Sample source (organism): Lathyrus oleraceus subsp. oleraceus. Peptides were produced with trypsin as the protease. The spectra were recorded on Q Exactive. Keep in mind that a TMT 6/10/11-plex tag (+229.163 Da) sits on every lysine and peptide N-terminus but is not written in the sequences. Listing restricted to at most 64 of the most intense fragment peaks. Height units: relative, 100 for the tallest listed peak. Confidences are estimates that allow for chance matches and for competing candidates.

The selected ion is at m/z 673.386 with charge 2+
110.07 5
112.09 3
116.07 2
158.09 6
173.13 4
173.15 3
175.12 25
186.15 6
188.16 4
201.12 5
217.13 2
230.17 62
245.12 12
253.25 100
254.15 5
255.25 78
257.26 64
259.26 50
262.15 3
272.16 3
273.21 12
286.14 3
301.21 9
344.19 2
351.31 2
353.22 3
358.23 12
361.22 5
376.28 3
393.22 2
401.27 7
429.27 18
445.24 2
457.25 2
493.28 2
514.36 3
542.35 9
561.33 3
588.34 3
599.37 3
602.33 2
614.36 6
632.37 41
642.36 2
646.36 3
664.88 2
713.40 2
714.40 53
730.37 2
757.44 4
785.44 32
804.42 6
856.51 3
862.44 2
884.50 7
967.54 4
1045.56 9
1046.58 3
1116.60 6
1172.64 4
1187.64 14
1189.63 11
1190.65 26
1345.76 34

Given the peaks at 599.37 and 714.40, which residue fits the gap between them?
That is a gap of 115.03, so it matches aspartate (D) (residue mass 115.03).

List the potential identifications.
1) AGALGDAVTVSR [0.99]

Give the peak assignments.
Imm-R-NH3 (112.09), y1-NH3 (158.09), y1 (175.12), intact tag (230.17), y2-NH3 (245.12), AVT-H2O internal (254.15), y2 (262.15), AVT internal (272.16), a1 (273.21), LGD internal (286.14), b1 (301.21), y3-NH3 (344.19), b2 (358.23), y3 (361.22), a3 (401.27), b3 (429.27), y4-NH3 (445.24), a4 (514.36), b4 (542.35), y5 (561.33), b5 (599.37), y6-H2O (614.36), y6 (632.37), b6 (714.40), y7-NH3 (730.37), a7 (757.44), b7 (785.44), y8 (804.42), a8 (856.51), b8 (884.50), b9-H2O (967.54), y11 (1045.56), precursor (1345.76)

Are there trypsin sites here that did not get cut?
None were missed.

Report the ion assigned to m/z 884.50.
The signal at m/z 884.50 is annotated b8: the first 8 residues (AGALGDAV), charge 1+.

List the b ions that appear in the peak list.
b1, b2, b3, b4, b5, b6, b7 and b8.

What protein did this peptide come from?
Large ribosomal subunit protein eL22 (KIW84_064087, A0A9D4W9C9, Pisum sativum), residues 51 to 62.